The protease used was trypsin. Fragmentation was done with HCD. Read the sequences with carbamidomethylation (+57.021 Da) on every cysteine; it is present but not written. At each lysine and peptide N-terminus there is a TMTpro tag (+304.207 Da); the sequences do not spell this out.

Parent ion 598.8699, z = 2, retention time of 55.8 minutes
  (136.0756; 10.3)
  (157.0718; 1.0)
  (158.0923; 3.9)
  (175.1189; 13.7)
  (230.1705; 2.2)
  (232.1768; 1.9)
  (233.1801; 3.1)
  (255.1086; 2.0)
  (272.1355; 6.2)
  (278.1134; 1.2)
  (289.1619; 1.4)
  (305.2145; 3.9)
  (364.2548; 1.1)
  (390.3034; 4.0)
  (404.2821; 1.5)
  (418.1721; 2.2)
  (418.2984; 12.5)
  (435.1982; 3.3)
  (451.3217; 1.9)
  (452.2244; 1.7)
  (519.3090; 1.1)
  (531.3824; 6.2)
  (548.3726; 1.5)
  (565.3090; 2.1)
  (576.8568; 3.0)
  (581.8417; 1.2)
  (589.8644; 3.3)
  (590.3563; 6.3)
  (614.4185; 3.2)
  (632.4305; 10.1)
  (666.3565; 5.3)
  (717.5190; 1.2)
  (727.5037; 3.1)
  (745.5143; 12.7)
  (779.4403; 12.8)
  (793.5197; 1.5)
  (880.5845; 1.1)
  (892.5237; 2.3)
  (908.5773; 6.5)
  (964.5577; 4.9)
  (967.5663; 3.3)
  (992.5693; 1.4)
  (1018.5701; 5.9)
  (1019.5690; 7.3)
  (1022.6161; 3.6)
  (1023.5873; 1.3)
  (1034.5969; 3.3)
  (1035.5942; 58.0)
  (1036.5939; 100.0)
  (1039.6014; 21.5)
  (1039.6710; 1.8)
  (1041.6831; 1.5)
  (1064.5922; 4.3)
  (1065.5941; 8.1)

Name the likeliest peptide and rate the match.
#1 IITLYNR (99%)

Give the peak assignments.
136.0756	immonium Y
158.0923	y1-NH3
175.1189	y1
272.1355	y2-NH3
289.1619	y2
305.2145	whole tag
390.3034	a1
418.2984	b1
435.1982	y3-NH3
452.2244	y3
531.3824	b2
565.3090	y4
589.8644	prec-H2O^2+
590.3563	prec-NH3^2+
614.4185	b3-H2O
632.4305	b3
666.3565	y5
717.5190	a4
727.5037	b4-H2O
745.5143	b4
779.4403	y6
880.5845	a5
908.5773	b5
1022.6161	b6

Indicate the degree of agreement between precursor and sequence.
The theoretical value, m/z 598.8698, yields a relative error of +0.2 ppm.